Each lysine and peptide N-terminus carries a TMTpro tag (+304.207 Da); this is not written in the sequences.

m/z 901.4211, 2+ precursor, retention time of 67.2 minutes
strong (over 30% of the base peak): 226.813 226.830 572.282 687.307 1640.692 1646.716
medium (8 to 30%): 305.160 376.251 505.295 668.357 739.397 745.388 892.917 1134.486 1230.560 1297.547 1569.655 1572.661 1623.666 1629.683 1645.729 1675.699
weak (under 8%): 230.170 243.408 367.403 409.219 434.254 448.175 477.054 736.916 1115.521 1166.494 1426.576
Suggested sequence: AEYAFNDDYSFR [99%]
Formula: C76[13C]7H113N17[15N]2O26; Theoretical neutral mass: 1800.8280 Da; Precursor mass error: -0.2 ppm; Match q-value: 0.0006; Source protein: Uncharacterized protein (Bd2005, Q6MLK3); Position in protein: 249-260; Protein's organism: Bdellovibrio bacteriovorus; Observed mass: 1800.828 Da
Identified fragments: 572.282 (y4+), 687.307 (y5+), 739.397 (b4+), 1297.547 (y10+), 668.357 (b3+), 1134.486 (y9+), 1230.560 (b8+), 505.295 (b2+), 305.160 (y2-NH3+), 376.251 (b1+), 1115.521 (b7+), 409.219 (y3+)

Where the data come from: Enzyme: trypsin. For these measurements the instrument was Orbitrap Fusion Lumos.